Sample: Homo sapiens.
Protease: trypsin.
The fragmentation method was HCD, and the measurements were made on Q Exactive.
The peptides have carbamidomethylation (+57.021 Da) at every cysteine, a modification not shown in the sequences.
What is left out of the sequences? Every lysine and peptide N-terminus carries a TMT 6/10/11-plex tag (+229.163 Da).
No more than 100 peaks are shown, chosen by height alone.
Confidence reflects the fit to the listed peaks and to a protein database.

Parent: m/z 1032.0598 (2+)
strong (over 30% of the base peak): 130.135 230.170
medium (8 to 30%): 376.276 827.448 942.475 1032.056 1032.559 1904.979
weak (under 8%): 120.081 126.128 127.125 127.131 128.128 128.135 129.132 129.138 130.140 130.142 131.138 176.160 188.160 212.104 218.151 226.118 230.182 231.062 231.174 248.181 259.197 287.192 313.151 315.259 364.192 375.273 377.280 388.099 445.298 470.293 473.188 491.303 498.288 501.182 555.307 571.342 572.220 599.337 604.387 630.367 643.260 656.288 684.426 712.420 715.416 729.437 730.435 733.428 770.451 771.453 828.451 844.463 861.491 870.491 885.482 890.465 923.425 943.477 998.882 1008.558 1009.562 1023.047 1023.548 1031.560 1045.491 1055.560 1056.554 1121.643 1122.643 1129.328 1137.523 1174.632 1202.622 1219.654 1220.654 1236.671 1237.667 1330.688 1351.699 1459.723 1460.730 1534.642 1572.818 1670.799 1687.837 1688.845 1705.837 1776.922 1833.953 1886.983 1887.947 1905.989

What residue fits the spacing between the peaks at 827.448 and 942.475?
gap=115.027; residue=aspartate (D); residue mass=115.027

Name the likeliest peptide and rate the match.
GPNTLDDLFQELDK, almost certain, 99%

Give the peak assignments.
imm. F 120.081, reporter ion 126.128, reporter ion 127.125, reporter ion 127.131, reporter ion 128.128, reporter ion 128.135, reporter ion 129.132, reporter ion 129.138, reporter ion 130.135, reporter ion 130.140, reporter ion 130.142, reporter ion 131.138, int PN 212.104, intact tag 230.170, int DD 231.062, intact tag iso1 231.174, a1 259.197, b1 287.192, int PNT 313.151, y1 376.276, y1 iso1 377.280, a3 470.293, y2 491.303, b3 498.288, a4 571.342, b4 599.337, y3 604.387, int PNTLDD 656.288, a5 684.426, b5 712.420, y4-H2O 715.416, y4 733.428, b6 827.448, b6 iso1 828.451, y5-NH3 844.463, y5 861.491, b7 942.475, b7 iso1 943.477, y6 1008.558, y6 iso1 1009.562, precursor-H2O^2 1023.047, precursor-NH3^2 1023.548, precursor^2 1032.056, precursor^2 iso1 1032.559, b8 1055.560, y7 1121.643, y7 iso1 1122.643, a9 1174.632, b9 1202.622, y8-NH3 1219.654, y8-NH3 iso1 1220.654, y8 1236.671, y8 iso1 1237.667, b10 1330.688, y9 1351.699, b11 1459.723, b11 iso1 1460.730, b12 1572.818, b13-NH3 1670.799, b13 1687.837, b13 iso1 1688.845, y13 1776.922

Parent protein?
Protein S100-G (S100G, P29377), residues 46 to 59.

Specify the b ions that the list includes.
b1, b3, b4, b5, b6, b7, b8, b9, b10, b11, b12 and b13.